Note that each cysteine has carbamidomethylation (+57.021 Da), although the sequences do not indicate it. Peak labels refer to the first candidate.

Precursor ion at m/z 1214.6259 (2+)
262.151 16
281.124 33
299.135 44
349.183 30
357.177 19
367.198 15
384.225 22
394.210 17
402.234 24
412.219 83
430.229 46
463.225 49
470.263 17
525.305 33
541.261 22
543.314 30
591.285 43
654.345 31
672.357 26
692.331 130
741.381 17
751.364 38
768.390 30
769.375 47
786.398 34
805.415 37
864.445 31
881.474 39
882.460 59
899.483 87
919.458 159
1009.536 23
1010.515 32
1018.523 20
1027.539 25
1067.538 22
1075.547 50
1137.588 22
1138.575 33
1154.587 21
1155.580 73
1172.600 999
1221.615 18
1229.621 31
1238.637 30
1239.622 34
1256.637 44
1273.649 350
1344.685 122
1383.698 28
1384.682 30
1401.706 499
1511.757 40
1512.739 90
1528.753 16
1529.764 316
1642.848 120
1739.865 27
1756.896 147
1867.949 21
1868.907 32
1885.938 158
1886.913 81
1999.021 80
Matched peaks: [(262.151, "y2"), (299.135, "b4-H2O"), (349.183, "y3"), (357.177, "int. IEN"), (384.225, "int. GVNI"), (402.234, "a5"), (412.219, "b5-H2O"), (430.229, "b5"), (463.225, "y4"), (470.263, "int. IIEN"), (525.305, "b6-H2O"), (543.314, "b6"), (591.285, "y5"), (654.345, "b7-H2O"), (672.357, "b7"), (692.331, "y6"), (768.390, "b8-H2O"), (769.375, "b8-NH3"), (786.398, "b8"), (805.415, "y7"), (881.474, "b9-H2O"), (882.460, "b9-NH3"), (899.483, "b9"), (919.458, "y8"), (1009.536, "b10-H2O"), (1010.515, "b10-NH3"), (1018.523, "y9"), (1027.539, "b10"), (1067.538, "b11-NH3"), (1075.547, "y10"), (1137.588, "b12-H2O"), (1138.575, "b12-NH3"), (1154.587, "y11-H2O"), (1172.600, "y11"), (1238.637, "b13-H2O"), (1239.622, "b13-NH3"), (1256.637, "b13"), (1273.649, "y12"), (1344.685, "y13"), (1383.698, "y14-H2O"), (1384.682, "y14-NH3"), (1401.706, "y14"), (1511.757, "y15-H2O"), (1512.739, "y15-NH3"), (1529.764, "y15"), (1642.848, "y16"), (1739.865, "y17-NH3"), (1756.896, "y17"), (1868.907, "y18-NH3"), (1885.938, "y18"), (1999.021, "y19")]
Proposed sequence: GATSIIENLQGATPGVNITQNSSR, 99%
Share of listed intensity explained: 92%
Backbone bonds with an ion: 18 of 23
Protein match: Outer membrane protein (PBR_0732, D8DT53)
Position in protein: 134-157
Protein's organism: Segatella baroniae
Order not fixed by the main ion series: G1-I5, S23-R24

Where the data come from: Material from Segatella baroniae B14 was analysed. Experimental condition: strain: B14; material: cells; medium: M2-B. Proteins were digested with trypsin. The mass spectrometer used was Q Exactive HF, with HCD as the fragmentation method.